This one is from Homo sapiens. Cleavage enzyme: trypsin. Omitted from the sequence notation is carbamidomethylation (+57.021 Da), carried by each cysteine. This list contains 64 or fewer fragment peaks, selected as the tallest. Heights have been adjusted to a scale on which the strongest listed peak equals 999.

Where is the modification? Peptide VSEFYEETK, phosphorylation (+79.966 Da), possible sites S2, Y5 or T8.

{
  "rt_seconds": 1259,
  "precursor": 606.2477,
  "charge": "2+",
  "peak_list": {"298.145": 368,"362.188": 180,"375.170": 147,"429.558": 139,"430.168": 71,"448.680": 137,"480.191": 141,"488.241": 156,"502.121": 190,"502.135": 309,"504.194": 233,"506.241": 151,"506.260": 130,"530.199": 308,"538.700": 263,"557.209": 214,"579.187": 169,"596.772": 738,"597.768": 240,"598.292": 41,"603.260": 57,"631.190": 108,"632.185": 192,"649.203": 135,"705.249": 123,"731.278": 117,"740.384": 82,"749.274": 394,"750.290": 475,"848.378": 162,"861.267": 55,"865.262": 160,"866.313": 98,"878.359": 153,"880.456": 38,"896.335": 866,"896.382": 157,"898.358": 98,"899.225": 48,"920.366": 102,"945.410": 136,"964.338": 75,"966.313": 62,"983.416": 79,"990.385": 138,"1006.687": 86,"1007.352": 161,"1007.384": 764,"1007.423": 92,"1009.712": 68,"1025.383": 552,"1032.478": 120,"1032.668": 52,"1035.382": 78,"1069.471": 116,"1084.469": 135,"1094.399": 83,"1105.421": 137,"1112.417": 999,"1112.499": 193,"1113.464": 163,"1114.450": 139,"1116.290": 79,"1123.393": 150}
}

The modification lies on Y5, hence VSEFY[Phospho]EETK. With the modification on Y5 there is a fit to y5 at 749.274, y6 at 896.335 and y7 at 1025.383; with it on S2 there is not. There is a fit between y4 at 506.241 and b7 at 964.338 and Y5, and none between y4 at 506.241 and b7 at 964.338 and T8.

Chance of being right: 99%
Explained peaks: y4 506.24, y5 749.27, y6 896.34, y6^2 448.68, y7 1025.38, y8 1112.42, b7 964.34, y4-18 488.24, y5-18 731.28, y7-18 1007.38, y7-18^2 504.19, y8-18 1094.40, b3-18 298.15, internal Y[Phospho]EE 502.12